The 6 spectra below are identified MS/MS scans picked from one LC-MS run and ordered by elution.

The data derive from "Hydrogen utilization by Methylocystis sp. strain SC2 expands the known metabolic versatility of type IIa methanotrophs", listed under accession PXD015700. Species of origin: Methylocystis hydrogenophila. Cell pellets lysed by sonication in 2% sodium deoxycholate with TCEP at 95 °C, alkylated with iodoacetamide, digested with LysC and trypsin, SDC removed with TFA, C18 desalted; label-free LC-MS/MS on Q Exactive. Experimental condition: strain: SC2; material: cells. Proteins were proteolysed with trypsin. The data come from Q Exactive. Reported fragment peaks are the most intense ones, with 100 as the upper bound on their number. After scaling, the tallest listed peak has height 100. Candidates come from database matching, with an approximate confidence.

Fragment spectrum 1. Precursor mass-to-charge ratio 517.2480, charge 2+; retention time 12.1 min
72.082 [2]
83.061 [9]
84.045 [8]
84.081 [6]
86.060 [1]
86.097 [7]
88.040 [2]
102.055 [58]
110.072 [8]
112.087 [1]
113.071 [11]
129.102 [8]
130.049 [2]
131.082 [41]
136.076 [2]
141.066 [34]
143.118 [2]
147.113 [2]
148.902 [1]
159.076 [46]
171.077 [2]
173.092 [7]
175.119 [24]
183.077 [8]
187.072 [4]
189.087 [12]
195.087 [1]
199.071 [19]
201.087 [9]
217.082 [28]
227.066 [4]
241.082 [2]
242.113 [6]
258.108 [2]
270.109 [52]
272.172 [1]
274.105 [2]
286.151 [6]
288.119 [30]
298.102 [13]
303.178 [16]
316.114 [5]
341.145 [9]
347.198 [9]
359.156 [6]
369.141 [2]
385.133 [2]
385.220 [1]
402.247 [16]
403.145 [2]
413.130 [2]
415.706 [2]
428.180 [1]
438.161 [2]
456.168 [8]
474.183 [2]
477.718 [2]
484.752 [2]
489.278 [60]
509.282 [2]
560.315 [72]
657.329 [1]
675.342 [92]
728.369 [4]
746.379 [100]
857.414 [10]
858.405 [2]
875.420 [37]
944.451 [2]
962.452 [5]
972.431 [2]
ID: ASEADASVQR - secure
Formula: C40H68N14O18 | Explained intensity: 89% | Observed mass: 1032.481 Da
Peaks accounted for: y(1) = 175.119; y(2) = 303.178; y(3) = 402.247; y(4) = 489.278; y(5) = 560.315; y(6) = 675.342; y(7) = 746.379; y(8) = 875.420; y(9) = 962.452; b(2) = 159.076; b(3) = 288.119; b(4) = 359.156; b(5) = 474.183; y(2)-NH3 = 286.151; y(3)-NH3 = 385.220; y(6)-H2O = 657.329; y(7)-H2O = 728.369; y(8)-H2O = 857.414; y(9)-H2O = 944.451; b(2)-H2O = 141.066; b(3)-H2O = 270.109; b(4)-H2O = 341.145; b(5)-H2O = 456.168; a(2) = 131.082; int. EA-CO = 173.092; int. EA-H2O = 183.077; int. AD = 187.072; int. SE-CO = 189.087; int. SE-H2O = 199.071; int. EA = 201.087; int. SE = 217.082; int. ADA = 258.108; int. DAS = 274.105; int. EAD-H2O = 298.102; int. EAD = 316.114; int. SEAD = 403.145; imm V = 72.082; imm E-H2O = 84.045; imm D = 88.040; imm E = 102.055; imm R-NH3 = 112.087

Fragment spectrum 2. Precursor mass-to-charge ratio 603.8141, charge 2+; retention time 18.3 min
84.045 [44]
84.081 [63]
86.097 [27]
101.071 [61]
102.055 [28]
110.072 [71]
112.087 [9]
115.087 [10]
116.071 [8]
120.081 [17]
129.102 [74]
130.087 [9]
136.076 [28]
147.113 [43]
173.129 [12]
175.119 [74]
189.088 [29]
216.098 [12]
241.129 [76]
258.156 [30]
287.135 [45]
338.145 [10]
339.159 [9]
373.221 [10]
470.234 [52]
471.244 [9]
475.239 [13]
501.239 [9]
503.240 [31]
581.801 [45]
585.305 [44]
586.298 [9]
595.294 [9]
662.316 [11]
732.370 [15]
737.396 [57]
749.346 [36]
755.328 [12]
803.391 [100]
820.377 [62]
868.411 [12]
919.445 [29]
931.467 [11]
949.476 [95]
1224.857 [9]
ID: TRPDYVAQTR - secure
Formula: C51H83N17O17 | Explained intensity: 39% | Observed mass: 1205.614 Da
Peaks accounted for: y(1) = 175.119; y(6) = 737.396; y(8) = 949.476; y(8)^2 = 475.239; b(2) = 258.156; b(4) = 470.234; b(6) = 732.370; b(8) = 931.467; b(2)-NH3 = 241.129; prec-NH3^2 = 595.294; imm Q-NH3 = 84.045; imm Q = 101.071; imm R-NH3 = 112.087; imm Y = 136.076

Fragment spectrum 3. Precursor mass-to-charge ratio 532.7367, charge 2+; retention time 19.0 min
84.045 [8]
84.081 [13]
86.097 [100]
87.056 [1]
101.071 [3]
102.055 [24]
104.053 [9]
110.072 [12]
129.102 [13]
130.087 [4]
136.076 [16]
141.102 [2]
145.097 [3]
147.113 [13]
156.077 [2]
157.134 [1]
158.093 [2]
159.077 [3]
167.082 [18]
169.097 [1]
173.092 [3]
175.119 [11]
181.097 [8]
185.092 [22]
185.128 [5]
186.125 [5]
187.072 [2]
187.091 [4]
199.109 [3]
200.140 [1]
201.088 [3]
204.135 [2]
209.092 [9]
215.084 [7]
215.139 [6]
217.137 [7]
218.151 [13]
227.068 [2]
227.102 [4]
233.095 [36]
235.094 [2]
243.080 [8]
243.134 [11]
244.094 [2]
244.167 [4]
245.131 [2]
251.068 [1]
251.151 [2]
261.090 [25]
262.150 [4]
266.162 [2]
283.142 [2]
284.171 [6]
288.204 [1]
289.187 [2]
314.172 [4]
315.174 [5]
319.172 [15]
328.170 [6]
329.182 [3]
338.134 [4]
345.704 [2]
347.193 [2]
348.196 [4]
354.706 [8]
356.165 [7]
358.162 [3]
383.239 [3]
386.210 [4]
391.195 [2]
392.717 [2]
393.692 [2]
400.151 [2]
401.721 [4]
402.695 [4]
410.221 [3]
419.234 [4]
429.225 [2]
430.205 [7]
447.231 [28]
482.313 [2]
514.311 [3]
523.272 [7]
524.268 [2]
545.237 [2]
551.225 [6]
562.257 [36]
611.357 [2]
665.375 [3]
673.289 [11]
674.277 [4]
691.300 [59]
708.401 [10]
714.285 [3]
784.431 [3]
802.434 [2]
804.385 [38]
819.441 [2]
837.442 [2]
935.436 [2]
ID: EMIEDQGSR - secure
Formula: C41H69N13O18S | Explained intensity: 59% | Observed mass: 1063.459 Da
Peaks accounted for: y(1) = 175.119; y(2) = 262.150; y(3) = 319.172; y(4) = 447.231; y(5) = 562.257; y(6) = 691.300; y(7) = 804.385; y(7)^2 = 402.695; b(2) = 261.090; y(1)-NH3 = 158.093; y(4)-H2O = 429.225; y(4)-NH3 = 430.205; y(6)-H2O = 673.289; y(6)-NH3 = 674.277; y(7)-H2O^2 = 393.692; b(2)-H2O = 243.080; b(3)-H2O = 356.165; a(1) = 102.055; a(2) = 233.095; int. IE-CO = 215.139; int. MI-CO = 217.137; int. IE = 243.134; int. DQ = 244.094; int. MI = 245.131; int. IED = 358.162; imm E-H2O = 84.045; imm L/I = 86.097; imm Q = 101.071; imm M = 104.053

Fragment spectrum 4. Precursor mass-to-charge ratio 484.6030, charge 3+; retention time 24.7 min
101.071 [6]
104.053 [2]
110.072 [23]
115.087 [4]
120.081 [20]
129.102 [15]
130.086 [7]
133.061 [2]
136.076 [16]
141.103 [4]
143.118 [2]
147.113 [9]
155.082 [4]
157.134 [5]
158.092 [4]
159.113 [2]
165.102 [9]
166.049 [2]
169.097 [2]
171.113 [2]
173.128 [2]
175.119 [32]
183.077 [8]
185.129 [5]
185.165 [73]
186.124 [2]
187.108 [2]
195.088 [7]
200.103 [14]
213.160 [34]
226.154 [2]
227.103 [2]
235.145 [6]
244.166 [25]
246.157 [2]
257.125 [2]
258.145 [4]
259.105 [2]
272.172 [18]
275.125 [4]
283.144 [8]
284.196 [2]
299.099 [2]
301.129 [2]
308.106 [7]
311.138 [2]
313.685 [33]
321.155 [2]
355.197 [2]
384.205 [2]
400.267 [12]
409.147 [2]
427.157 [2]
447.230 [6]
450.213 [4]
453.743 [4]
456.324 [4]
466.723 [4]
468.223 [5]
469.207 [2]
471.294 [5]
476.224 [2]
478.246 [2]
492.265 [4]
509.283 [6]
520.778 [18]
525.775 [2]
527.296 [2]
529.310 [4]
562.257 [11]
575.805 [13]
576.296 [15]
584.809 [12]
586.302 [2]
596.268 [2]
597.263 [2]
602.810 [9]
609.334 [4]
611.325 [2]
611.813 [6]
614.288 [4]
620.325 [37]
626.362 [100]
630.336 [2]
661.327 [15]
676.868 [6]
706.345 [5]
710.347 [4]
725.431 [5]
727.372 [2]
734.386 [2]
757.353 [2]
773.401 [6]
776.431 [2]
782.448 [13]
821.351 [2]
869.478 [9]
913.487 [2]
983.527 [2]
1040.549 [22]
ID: VLAQGNSAVPDKPR - secure
Formula: C62H106N20O20 | Explained intensity: 41% | Observed mass: 1450.787 Da
Peaks accounted for: y(1) = 175.119; y(2) = 272.172; y(3) = 400.267; y(7) = 782.448; y(8) = 869.478; y(9) = 983.527; y(9)^2 = 492.265; y(10) = 1040.549; y(10)^2 = 520.778; y(11)^2 = 584.809; y(12)^2 = 620.325; y(13)^2 = 676.868; b(2) = 213.160; b(3) = 284.196; y(1)-NH3 = 158.092; y(11)-H2O^2 = 575.805; y(11)-NH3^2 = 576.296; y(12)-H2O^2 = 611.325; y(12)-NH3^2 = 611.813; b(13)-H2O^2 = 630.336; a(2) = 185.165; int. AQG = 257.125; int. SAV = 258.145; int. GNS = 259.105; int. SAVP = 355.197; imm Q = 101.071

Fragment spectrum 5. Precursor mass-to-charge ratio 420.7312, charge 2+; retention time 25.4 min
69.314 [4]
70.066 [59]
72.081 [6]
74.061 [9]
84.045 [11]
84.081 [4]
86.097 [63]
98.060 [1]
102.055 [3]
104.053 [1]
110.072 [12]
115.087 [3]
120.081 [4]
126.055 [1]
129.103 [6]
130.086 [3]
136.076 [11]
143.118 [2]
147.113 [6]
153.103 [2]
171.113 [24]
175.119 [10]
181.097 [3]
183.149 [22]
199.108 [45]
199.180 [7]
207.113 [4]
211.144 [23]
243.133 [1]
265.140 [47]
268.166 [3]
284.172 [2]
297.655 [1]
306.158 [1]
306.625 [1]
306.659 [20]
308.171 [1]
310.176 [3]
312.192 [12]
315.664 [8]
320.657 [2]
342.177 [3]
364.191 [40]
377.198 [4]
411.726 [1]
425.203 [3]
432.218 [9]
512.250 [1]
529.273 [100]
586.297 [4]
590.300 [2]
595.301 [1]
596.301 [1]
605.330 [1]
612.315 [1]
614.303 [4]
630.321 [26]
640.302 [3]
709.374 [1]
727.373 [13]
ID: LPTPGAER - secure
Formula: C36H61N11O12 | Explained intensity: 82% | Observed mass: 839.448 Da
Peaks accounted for: y(1) = 175.119; y(4) = 432.218; y(5) = 529.273; y(5)^2 = 265.140; y(6) = 630.321; y(6)^2 = 315.664; y(7) = 727.373; y(7)^2 = 364.191; b(2) = 211.144; b(3) = 312.192; y(5)-NH3 = 512.250; y(6)-H2O = 612.315; y(6)-H2O^2 = 306.659; a(2) = 183.149; prec-H2O^2 = 411.726; int. PT-CO = 171.113; int. PT-H2O = 181.097; int. PT = 199.108; imm P = 70.066; imm T = 74.061; imm E-H2O = 84.045; imm L/I = 86.097; imm E = 102.055

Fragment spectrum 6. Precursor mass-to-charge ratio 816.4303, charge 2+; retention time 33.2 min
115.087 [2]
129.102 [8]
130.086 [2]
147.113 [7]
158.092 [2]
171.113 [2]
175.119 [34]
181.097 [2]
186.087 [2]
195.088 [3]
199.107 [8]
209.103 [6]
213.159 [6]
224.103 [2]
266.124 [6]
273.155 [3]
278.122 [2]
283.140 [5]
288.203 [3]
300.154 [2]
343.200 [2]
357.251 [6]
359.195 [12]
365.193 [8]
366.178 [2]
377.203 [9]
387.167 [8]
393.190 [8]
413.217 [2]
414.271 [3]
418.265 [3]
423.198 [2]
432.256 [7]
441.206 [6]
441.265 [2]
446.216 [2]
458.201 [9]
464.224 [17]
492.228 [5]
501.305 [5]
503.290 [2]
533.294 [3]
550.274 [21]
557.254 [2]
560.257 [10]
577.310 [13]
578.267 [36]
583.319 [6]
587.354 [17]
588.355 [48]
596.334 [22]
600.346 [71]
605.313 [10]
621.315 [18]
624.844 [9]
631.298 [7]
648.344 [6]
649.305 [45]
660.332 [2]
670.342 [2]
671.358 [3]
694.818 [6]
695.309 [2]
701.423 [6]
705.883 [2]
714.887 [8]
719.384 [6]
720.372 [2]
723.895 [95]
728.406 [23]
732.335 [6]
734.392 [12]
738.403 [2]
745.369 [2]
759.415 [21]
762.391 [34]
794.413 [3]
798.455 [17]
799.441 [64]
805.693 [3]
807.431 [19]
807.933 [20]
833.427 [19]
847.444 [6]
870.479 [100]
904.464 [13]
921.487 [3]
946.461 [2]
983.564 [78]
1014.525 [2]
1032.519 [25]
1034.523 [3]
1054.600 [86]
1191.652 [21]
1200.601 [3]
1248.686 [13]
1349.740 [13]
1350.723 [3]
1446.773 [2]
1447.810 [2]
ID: GGAPTGHAIAAQPAGSIR - secure
Formula: C69H114N24O22 | Explained intensity: 79% | Observed mass: 1630.846 Da
Peaks accounted for: y(1) = 175.119; y(2) = 288.203; y(4) = 432.256; y(5) = 503.290; y(6) = 600.346; y(7) = 728.406; y(8) = 799.441; y(9) = 870.479; y(10) = 983.564; y(11) = 1054.600; y(12) = 1191.652; y(12)^2 = 596.334; y(13) = 1248.686; y(13)^2 = 624.844; y(14) = 1349.740; y(15) = 1446.773; y(15)^2 = 723.895; y(16)^2 = 759.415; b(3) = 186.087; b(4) = 283.140; b(6) = 441.206; b(7) = 578.267; b(8) = 649.305; b(9) = 762.391; b(10) = 833.427; b(11) = 904.464; b(12) = 1032.519; b(14) = 1200.601; y(6)-NH3 = 583.319; y(15)-H2O^2 = 714.887; b(5)-H2O = 366.178; b(6)-H2O = 423.198; b(7)-H2O = 560.257; b(8)-H2O = 631.298; b(17)-H2O^2 = 720.372; a(3) = 158.092; a(6) = 413.217; a(7) = 550.274; a(8) = 621.315; a(9) = 734.392; prec-H2O^2 = 807.431; int. PT-CO = 171.113; int. PT-H2O = 181.097; int. GH = 195.088; int. PT = 199.107; int. HA = 209.103; int. GHA = 266.124; int. PTGH = 393.190; int. PTGHA = 464.224; int. PTGHAI = 577.310; prec-H2O^2 M+1 = 807.933